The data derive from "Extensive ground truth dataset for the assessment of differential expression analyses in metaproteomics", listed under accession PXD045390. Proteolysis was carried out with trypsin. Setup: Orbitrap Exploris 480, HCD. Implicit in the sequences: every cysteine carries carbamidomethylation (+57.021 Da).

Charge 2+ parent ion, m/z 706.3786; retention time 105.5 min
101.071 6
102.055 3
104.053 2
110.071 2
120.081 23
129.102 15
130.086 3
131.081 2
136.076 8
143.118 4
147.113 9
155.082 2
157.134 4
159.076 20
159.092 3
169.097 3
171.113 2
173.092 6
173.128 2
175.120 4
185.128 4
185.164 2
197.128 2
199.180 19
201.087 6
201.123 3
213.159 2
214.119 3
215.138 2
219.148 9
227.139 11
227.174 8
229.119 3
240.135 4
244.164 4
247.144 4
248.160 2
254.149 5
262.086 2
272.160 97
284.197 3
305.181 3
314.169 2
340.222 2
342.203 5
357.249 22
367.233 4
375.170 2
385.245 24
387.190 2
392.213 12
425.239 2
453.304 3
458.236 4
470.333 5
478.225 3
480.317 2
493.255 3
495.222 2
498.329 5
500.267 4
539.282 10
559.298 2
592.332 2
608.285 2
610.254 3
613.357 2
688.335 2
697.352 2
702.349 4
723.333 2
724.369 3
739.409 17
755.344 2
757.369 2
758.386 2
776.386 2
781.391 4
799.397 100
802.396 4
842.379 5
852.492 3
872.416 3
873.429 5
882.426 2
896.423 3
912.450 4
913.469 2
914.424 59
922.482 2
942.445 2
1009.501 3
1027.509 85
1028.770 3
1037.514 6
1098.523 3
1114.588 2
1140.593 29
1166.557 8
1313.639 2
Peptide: TGLLLDPYFSGTK, weak; alternatively TGLILDPYFSGTK, weak
Observed mass: 1410.743 Da
Matched peaks (top candidate): 120.08 = imm. F, 129.10 = y1-18, 130.09 = y1-17, 131.08 = a2, 136.08 = imm. Y, 143.12 = int GL-28, 147.11 = y1, 159.08 = b2, 171.11 = int GL, 199.18 = int LL-28, 201.12 = int LD-28, 227.17 = int LL, 229.12 = int LD, 244.16 = a3, 248.16 = y2, 254.15 = b3-18, 272.16 = b3, 284.20 = int GLL, 305.18 = y3, 342.20 = int LLD, 357.25 = a4, 367.23 = b4-18, 385.25 = b4, 392.21 = y4, 470.33 = a5, 480.32 = b5-18, 495.22 = int PYFS, 498.33 = b5, 539.28 = y5, 613.36 = b6, 702.35 = y6, 781.39 = y7-18, 799.40 = y7, 914.42 = y8, 1009.50 = y9-18, 1027.51 = y9, 1140.59 = y10